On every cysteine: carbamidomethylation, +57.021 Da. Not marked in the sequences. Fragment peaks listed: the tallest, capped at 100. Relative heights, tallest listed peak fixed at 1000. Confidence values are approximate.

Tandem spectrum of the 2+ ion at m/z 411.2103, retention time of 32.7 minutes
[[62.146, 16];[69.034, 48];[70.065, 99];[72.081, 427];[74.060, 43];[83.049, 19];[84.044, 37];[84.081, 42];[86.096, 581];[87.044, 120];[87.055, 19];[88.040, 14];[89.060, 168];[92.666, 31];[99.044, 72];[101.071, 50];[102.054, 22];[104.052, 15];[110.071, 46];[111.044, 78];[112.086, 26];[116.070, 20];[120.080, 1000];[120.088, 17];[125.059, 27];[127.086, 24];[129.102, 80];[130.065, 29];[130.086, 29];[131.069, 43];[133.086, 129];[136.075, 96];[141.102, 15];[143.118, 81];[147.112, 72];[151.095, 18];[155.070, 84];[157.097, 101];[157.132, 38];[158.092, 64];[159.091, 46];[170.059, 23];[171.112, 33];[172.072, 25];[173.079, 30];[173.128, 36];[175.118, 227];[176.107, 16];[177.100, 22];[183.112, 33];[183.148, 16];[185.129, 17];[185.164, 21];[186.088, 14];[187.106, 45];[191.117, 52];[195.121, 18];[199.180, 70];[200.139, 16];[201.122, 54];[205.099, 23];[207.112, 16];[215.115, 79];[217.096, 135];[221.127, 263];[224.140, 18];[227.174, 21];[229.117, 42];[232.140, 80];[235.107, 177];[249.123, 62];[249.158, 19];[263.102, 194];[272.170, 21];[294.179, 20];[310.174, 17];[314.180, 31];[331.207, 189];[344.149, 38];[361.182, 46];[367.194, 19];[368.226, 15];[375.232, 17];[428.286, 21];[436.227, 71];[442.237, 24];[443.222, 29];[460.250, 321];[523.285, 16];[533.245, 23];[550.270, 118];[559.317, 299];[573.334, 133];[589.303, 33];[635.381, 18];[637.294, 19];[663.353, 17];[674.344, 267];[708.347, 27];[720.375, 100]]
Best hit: FDVEVGR, near certain
Molecular formula: C36H56N10O12
Precursor error: -2.3 ppm
Backbone bonds with an ion: 6 of 6
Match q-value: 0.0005
Order not fixed by the main ion series: none
Peak labels: y1 +R = 175.118; y2 +G = 232.140; y3 +V = 331.207; y4 +E = 460.250; y5 +V = 559.317; y6 +D = 674.344; b2 +FD = 263.102; y1-NH3 = 158.092; y2-NH3 = 215.115; y3-NH3 = 314.180; y4-H2O = 442.237; y4-NH3 = 443.222; a2 = 235.107; int VG-CO = 129.102; int VG = 157.097; int VE-CO = 201.122; int VE = 229.117; immonium V = 72.081; immonium E-H2O = 84.044; immonium D = 88.040; immonium E = 102.054; immonium R-NH3 = 112.086; immonium F = 120.080

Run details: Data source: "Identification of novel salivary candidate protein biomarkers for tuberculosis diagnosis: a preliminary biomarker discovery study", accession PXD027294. The sample comes from Homo sapiens. The sample: material: saliva. The protease used was trypsin. Precursors were fragmented using HCD; instrument: Q Exactive.